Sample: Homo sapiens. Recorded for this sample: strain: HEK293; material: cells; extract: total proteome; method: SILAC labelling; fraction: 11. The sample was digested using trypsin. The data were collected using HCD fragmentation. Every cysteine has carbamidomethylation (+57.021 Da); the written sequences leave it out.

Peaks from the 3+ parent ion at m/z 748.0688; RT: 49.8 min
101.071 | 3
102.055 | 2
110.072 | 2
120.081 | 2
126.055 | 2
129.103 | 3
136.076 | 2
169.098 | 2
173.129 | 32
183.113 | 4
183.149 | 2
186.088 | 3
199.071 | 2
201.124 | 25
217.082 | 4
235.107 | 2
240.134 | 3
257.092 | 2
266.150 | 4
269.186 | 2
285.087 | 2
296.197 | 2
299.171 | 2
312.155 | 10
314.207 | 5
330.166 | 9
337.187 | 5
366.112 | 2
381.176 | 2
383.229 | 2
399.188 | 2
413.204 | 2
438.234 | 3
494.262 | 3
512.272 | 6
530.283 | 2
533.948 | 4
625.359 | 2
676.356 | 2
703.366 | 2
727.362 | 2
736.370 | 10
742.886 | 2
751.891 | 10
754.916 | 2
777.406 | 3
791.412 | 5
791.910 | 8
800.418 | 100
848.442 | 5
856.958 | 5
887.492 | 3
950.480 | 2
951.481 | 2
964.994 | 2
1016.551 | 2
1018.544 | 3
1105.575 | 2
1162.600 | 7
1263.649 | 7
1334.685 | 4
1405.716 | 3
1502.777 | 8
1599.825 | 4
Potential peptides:
* TVLSELPPAATGSGLATNVCRK (very high, 99%)
Formula: C95H164N28O32S
Share of listed intensity explained: 80%
Bonds covered: 14 of 21
Taxon: Homo sapiens
Observed mass: 2241.185 Da
Stretches of unproven order: T1-V2, S4-E5, G14-L15, N18-K22
Annotation: {"102.055": "imm. E", "129.103": "y1-H2O", "169.098": "internal-PA", "173.129": "a2", "183.113": "b2-H2O", "199.071": "internal-SE-H2O", "201.124": "b2", "217.082": "internal-SE", "240.134": "internal-PAA", "266.150": "internal-PPA", "296.197": "b3-H2O", "314.207": "b3", "330.166": "y5-NH3^2", "337.187": "internal-PPAA", "383.229": "b4-H2O", "438.234": "internal-PPAAT", "512.272": "b5-H2O", "530.283": "b5", "625.359": "b6-H2O", "676.356": "y5", "703.366": "y14^2", "742.886": "y15-H2O^2", "751.891": "y15^2", "777.406": "y6", "791.412": "y16-H2O^2", "791.910": "y16-NH3^2", "800.418": "y16^2", "848.442": "y7", "856.958": "y17^2", "964.994": "y19^2", "1018.544": "y9", "1105.575": "y10", "1162.600": "y11", "1263.649": "y12", "1334.685": "y13", "1405.716": "y14", "1502.777": "y15", "1599.825": "y16"}